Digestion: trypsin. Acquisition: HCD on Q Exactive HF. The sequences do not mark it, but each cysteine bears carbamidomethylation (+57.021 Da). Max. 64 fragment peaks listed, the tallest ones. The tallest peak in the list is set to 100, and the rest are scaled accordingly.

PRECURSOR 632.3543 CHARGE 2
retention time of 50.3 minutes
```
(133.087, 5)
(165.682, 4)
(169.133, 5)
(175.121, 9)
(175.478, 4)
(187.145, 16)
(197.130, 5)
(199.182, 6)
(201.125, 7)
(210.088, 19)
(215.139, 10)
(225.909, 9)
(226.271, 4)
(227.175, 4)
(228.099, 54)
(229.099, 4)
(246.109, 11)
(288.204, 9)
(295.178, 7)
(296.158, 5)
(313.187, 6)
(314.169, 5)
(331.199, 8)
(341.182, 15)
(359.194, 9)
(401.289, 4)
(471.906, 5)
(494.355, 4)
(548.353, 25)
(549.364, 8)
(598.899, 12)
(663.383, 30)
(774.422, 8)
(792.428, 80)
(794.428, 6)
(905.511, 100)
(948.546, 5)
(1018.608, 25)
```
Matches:
  GSTLLEDFILR - secure, 99%
Modifications: none
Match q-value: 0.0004
Observed mass: 1262.694 Da
Ions assigned: [(905.511, "y7"), (792.428, "y6"), (228.099, "b3-H2O"), (663.383, "y5"), (548.353, "y4"), (187.145, "int TL-CO"), (341.182, "b4-H2O"), (246.109, "b3"), (215.139, "int TL"), (175.121, "y1"), (359.194, "b4"), (288.204, "y2"), (774.422, "y6-H2O"), (331.199, "a4"), (199.182, "int LL-CO"), (197.130, "int TL-H2O"), (227.175, "int LL"), (401.289, "y3")]